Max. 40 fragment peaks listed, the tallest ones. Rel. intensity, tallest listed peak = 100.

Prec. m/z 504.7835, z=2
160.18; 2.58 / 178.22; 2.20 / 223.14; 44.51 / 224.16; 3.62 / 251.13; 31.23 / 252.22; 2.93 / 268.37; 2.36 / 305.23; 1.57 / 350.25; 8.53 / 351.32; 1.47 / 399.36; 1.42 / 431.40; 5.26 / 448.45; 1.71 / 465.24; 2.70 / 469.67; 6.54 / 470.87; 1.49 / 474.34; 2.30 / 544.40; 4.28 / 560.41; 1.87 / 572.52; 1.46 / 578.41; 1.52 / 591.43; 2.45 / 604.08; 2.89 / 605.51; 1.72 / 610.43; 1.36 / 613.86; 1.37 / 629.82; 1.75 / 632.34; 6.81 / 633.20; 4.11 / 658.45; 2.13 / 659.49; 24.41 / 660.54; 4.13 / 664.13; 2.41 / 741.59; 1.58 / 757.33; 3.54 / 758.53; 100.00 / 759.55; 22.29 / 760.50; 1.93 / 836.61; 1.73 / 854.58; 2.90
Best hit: SYVDLYLK(+8) - 0.99
PTMs: a heavy SILAC label on K8
Molecular formula: C42[13C]6H73N7[15N]2O14
Calculated monoisotopic mass: 1007.5419 Da
Precursor error: +10.5 ppm
Intensity explained: 79%
Backbone bonds with an ion: 6 of 7
Protein: DNA topoisomerase 2-alpha (Top2a, Q01320)
Measured neutral mass: 1007.552 Da
Annotation: {"y2": 268.37, "y3": 431.40, "y4": 544.40, "y5": 659.49, "y6": 758.53, "b2": 251.13, "b3": 350.25, "b4": 465.24, "b7": 854.58, "a2": 223.14, "b3+i": 351.32, "y5+i": 660.54, "y6+i": 759.55}

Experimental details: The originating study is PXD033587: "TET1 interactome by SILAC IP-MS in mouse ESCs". The origin of the sample is Mus musculus. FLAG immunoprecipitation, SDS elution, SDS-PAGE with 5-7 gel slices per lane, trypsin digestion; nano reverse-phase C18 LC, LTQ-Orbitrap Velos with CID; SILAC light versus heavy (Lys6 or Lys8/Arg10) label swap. Sample conditions: material: embryonic stem cells; silac mix: empty vector IP (light) vs Tet1 FLAG IP (heavy). The proteins underwent trypsin digestion. Note that the data were acquired on LTQ Orbitrap Velos with CID fragmentation. Low-resolution MS/MS; allow 0.5 m/z on fragment masses.